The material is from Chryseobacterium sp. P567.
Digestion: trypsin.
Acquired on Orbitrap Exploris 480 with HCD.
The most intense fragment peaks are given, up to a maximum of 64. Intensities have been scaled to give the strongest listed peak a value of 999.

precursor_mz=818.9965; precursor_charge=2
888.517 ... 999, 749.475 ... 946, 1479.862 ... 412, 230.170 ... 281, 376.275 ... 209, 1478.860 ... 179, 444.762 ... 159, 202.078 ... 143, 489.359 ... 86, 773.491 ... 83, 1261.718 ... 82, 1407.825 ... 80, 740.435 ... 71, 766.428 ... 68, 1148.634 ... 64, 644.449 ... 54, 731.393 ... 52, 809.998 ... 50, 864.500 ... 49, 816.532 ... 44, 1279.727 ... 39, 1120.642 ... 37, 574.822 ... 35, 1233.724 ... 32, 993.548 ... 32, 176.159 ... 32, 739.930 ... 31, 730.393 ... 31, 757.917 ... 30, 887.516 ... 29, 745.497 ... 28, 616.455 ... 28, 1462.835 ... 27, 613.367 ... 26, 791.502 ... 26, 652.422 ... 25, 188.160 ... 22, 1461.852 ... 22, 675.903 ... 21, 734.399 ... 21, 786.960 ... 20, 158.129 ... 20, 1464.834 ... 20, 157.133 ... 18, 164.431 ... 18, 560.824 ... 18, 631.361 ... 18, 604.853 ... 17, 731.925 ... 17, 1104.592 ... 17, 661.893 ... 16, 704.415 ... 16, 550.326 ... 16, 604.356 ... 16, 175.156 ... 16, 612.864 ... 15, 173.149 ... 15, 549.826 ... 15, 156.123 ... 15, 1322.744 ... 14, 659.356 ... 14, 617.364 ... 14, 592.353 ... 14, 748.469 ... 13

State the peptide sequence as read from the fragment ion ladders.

The precursor has m/z 818.9965 and charge 2+, which gives a neutral mass of 1635.978 Da.

With water plus a proton (19.018) as the starting point, the y ladder from the C-terminus reads:
y1 376.275: +357.257 = K(+229.16)
y2 489.359: +113.084 = L/I
y3 652.422: +163.063 = Y
y4 749.475: +97.053 = P
y5 864.500: +115.025 = D
y6 993.548: +129.048 = E
From the end of the y ladder to the whole peptide (MH+): 643.44 = maybe G + K(+229.16), after taking off the terminal +229.16; order not shown

We read the b series from the N-terminus, starting from a proton (1.007):
b2 644.449: +643.442 = maybe G + K(+229.16), after taking off the terminal +229.16; order not shown
b3 773.491: +129.042 = E
b4 888.517: +115.026 = D
b6 1148.634: +260.117 = maybe L/I + M(+15.99), or P + Y; order not shown
b7 1261.718: +113.084 = L/I
From the final b ion to the whole peptide (MH+ minus water): 357.26 = K(+229.16)

From these steps alone: {643.442}EDPYLK[TMT6plex]. L is written for L/I.

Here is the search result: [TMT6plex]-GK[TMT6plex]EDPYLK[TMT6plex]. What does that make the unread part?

[TMT6plex]-GK[TMT6plex] accounts for the 643.442 gap (calc. 643.442).
Peptide mass: 1635.980 Da (calculated).

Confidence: 99%
Interpreted peaks: y1 376.275 | y2 489.359 | y3 652.422 | y4 749.475 | y5 864.500 | y6 993.548 | y7²⁺ 675.903 | b2 644.449 | b3 773.491 | b4 888.517 | b4²⁺ 444.762 | b6 1148.634 | b6²⁺ 574.822 | b7 1261.718 | b7²⁺ 631.361 | a2 616.455 | a3 745.497 | a6 1120.642 | a7 1233.724 | parent-H2O²⁺ 809.998 | whole tag 230.170